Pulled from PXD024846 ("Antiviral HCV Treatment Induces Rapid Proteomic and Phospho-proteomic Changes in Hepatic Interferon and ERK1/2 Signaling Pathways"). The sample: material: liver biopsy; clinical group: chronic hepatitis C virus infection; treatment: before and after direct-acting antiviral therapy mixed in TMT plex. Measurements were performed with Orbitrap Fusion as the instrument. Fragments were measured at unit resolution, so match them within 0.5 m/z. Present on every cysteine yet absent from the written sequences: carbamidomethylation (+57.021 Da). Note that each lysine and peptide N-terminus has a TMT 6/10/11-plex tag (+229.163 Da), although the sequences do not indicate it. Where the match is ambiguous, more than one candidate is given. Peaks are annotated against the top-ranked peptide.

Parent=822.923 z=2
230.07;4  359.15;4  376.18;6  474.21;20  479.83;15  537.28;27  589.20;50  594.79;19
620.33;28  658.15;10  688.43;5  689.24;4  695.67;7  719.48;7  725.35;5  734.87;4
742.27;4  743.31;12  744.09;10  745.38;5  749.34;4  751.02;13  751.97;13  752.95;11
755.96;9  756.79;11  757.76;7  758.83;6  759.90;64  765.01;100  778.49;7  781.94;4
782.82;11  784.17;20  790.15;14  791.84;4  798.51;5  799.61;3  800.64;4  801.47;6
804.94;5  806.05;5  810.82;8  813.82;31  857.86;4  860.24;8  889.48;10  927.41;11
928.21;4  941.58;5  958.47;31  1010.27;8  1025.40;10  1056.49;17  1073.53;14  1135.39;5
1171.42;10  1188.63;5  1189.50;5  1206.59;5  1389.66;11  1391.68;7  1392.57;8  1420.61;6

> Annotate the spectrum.
mz,ion
376.18,y1+
620.33,y3+
889.48,y5+
1056.49,y6+
474.21,b2+
589.20,b3+
1025.40,b6+
958.47,y6-H3PO4+
479.83,y6-H3PO4++
1073.53,y7-H3PO4+
537.28,y7-H3PO4++
1188.63,y8-H3PO4+
594.79,y8-H3PO4++
658.15,b4-H3PO4+
927.41,b6-H3PO4+
1171.42,y7+ or b8-H3PO4+
813.82,prec-H2O++
928.21,b6-H3PO4+ M+1

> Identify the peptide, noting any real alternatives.
EDDS[Phospho]IRPFK 0.99

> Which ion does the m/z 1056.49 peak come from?
The identity of the m/z 1056.49 peak is y6+: the last 6 residues (SIRPFK), charge 1+.

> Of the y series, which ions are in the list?
y1, y3, y5 and y6.

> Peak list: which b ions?
b2, b3 and b6.